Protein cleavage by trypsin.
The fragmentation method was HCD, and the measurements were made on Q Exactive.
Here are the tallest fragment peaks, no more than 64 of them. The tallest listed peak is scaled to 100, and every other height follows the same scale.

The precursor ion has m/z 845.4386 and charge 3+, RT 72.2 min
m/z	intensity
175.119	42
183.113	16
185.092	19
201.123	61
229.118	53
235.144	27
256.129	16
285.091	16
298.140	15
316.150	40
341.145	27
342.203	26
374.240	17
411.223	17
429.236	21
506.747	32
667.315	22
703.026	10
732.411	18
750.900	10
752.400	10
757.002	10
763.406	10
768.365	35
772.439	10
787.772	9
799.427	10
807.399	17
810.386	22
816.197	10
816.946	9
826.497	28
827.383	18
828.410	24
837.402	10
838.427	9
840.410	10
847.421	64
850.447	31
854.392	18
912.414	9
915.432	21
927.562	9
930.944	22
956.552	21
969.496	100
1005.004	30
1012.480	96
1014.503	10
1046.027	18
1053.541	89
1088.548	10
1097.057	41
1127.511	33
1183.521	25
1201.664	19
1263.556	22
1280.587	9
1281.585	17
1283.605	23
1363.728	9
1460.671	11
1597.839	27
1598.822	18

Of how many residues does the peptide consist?
A total of 22 residues.

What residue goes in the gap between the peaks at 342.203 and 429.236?
The spacing comes out at 87.033. That corresponds to serine (S), residue mass 87.032.

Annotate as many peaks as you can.
201.123 = a2 | 229.118 = b2 | 256.129 = internal SPA | 298.140 = internal APE | 316.150 = internal DIS | 341.145 = internal PEN | 342.203 = b3 | 374.240 = y3 | 411.223 = b4-H2O | 429.236 = b4 | 750.900 = y12++ | 799.427 = y13++ | 826.497 = y7 | 927.562 = y8 | 969.496 = y16++ | 1005.004 = y17++ | 1053.541 = y18++ | 1088.548 = y19-NH3++ | 1097.057 = y19++ | 1363.728 = y11 | 1597.839 = y13

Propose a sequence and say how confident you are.
1. IDISPAPENPHYC(cam)LTPELLQVK	firm, 99%